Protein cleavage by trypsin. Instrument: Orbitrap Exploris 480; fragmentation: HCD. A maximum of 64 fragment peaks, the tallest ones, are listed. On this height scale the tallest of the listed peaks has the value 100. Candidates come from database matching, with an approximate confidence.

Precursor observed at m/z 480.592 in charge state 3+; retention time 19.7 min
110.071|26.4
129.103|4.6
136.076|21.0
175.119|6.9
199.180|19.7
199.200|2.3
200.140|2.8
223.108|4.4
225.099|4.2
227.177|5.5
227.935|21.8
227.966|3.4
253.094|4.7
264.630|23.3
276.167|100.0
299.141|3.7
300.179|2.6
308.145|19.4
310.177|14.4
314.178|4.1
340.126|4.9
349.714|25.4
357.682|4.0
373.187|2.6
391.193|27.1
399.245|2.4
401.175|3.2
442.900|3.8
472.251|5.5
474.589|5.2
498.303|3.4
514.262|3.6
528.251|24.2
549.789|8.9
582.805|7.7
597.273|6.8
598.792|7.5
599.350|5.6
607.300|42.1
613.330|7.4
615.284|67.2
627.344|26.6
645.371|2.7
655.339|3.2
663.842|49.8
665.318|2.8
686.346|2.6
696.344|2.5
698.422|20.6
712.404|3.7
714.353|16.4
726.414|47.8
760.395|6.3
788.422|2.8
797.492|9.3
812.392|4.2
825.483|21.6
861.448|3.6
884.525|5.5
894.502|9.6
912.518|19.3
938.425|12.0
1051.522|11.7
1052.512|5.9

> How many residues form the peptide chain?
The peptide has 12 residues.

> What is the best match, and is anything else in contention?
LIDREVVSHDTR (very high, 99%)

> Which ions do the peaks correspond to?
175.119 = y1 | 276.167 = y2 | 391.193 = y3 | 528.251 = y4 | 264.630 = y4^2 | 615.284 = y5 | 308.145 = y5^2 | 714.353 = y6 | 357.682 = y6^2 | 549.789 = y9^2 | 607.300 = y10^2 | 663.842 = y11^2 | 442.900 = y11^3 | 227.177 = b2 | 498.303 = b4 | 627.344 = b5 | 314.178 = b5^2 | 726.414 = b6 | 825.483 = b7 | 912.518 = b8 | 582.805 = b10^2 | 373.187 = y3-18 | 597.273 = y5-18 | 299.141 = y5-18^2 | 696.344 = y6-18 | 598.792 = y10-17^2 | 894.502 = b8-18 | 199.180 = a2 | 599.350 = a5 | 698.422 = a6 | 797.492 = a7 | 884.525 = a8 | 474.589 = parent-18^3 | 225.099 = internal-SH | 253.094 = internal-HD | 340.126 = internal-SHD | 401.175 = internal-DRE | 514.262 = internal-IDRE | 110.071 = Imm-H